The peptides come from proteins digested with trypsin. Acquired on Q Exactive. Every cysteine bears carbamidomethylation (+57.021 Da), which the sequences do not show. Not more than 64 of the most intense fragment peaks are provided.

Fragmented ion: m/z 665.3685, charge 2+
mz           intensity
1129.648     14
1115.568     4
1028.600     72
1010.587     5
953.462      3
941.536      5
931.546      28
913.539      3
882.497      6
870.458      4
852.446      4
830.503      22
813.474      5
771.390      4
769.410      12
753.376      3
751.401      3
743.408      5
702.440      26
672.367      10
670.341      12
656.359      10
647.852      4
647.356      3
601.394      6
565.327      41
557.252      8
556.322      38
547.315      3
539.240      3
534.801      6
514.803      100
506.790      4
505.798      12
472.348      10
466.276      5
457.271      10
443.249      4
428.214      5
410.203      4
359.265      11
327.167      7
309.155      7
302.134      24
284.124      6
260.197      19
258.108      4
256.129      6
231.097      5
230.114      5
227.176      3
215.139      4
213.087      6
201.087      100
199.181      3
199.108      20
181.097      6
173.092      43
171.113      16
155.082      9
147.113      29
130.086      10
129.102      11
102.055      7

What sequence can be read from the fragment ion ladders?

Precursor m/z 665.3685 at 2+ works out to 1328.722 Da neutral mass.

In the y series, reading runs from the C-terminus and begins at water plus a proton (19.018):
y1 147.113: +128.095 = K
y2 260.197: +113.084 = L/I
y3 359.265: +99.068 = V
y4 472.348: +113.083 = L/I
y5 601.394: +129.046 = E
y6 702.440: +101.046 = T
y7 830.503: +128.063 = Q
y8 931.546: +101.043 = T
y9 1028.600: +97.054 = P
y10 1129.648: +101.048 = T
Taking the last y ion from MH+ leaves 200.08 = a gap (could be A + E, in either order)

Beginning at a proton (1.007), read the b ions from the N-terminus:
b2 201.087: +200.080 = a gap (could be A + E, in either order)
b3 302.134: +101.047 = T

Reading, N- to C-terminus: [200.080 Da]TPTQTELVLK (unresolved stretches are given as masses). Read L as L or I.

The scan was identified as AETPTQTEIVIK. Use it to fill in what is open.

- AE: calculated 200.080, observed 200.080
The whole peptide comes to 1328.719 Da, against 1328.722 measured.

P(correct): 99%
Marked peaks: 102.055: imm. E | 129.102: y(1)-H2O | 130.086: y(1)-NH3 | 147.113: y(1) | 171.113: int(TP-CO) | 173.092: a(2) | 181.097: int(TP-H2O) | 199.108: int(TP) | 201.087: b(2) | 213.087: int(ET-H2O) | 230.114: int(TQ) | 231.097: int(ET) | 260.197: y(2) | 284.124: b(3)-H2O | 302.134: b(3) | 309.155: int(PTQ-H2O) | 327.167: int(PTQ) | 359.265: y(3) | 428.214: int(TPTQ) | 443.249: int(TEIV) | 457.271: y(8)-H2O²⁺ | 466.276: y(8)²⁺ | 472.348: y(4) | 505.798: y(9)-H2O²⁺ | 514.803: y(9)²⁺ | 556.322: y(10)-H2O²⁺ | 565.327: y(10)²⁺ | 601.394: y(5) | 656.359: parent-H2O²⁺ | 670.341: int(PTQTEI) | 702.440: y(6) | 813.474: y(7)-NH3 | 830.503: y(7) | 913.539: y(8)-H2O | 931.546: y(8) | 953.462: b(9)-H2O | 1010.587: y(9)-H2O | 1028.600: y(9) | 1129.648: y(10)